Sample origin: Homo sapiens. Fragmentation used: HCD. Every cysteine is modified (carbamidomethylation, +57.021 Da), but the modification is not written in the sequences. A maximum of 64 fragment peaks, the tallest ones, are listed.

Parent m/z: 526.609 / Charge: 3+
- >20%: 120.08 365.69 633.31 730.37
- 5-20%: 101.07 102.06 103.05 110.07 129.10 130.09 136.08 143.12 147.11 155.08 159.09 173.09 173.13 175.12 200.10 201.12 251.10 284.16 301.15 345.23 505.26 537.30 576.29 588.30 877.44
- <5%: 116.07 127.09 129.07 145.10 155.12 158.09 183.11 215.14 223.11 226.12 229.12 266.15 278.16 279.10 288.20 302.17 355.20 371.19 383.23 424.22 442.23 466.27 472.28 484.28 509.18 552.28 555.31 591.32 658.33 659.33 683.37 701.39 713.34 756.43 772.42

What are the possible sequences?
  LSTVTAQFPGACGLR (very high)

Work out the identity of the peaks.
m/z 730.37: y7
m/z 120.08: imm F
m/z 365.69: y7 2+
m/z 633.31: y6
m/z 201.12: b2
m/z 175.12: y1
m/z 284.16: b3-H2O
m/z 877.44: y8
m/z 101.07: imm Q
m/z 173.13: a2
m/z 576.29: y5
m/z 505.26: y4
m/z 155.08: internal-PG
m/z 301.15: internal-TAQ
m/z 345.23: y3
m/z 200.10: internal-AQ
m/z 173.09: internal-TA
m/z 713.34: y7-NH3
m/z 183.11: b2-H2O
m/z 555.31: b6-H2O
m/z 158.09: y1-NH3
m/z 484.28: b5-H2O
m/z 383.23: b4-H2O
m/z 129.07: internal-GA
m/z 226.12: internal-PGA
m/z 302.17: b3
m/z 127.09: internal-PG-CO
m/z 701.39: b7
m/z 288.20: y2
m/z 683.37: b7-H2O
m/z 145.10: internal-TA-CO

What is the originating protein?
TAR DNA-binding protein 43 (TARDBP, Q13148), residues 28 to 42.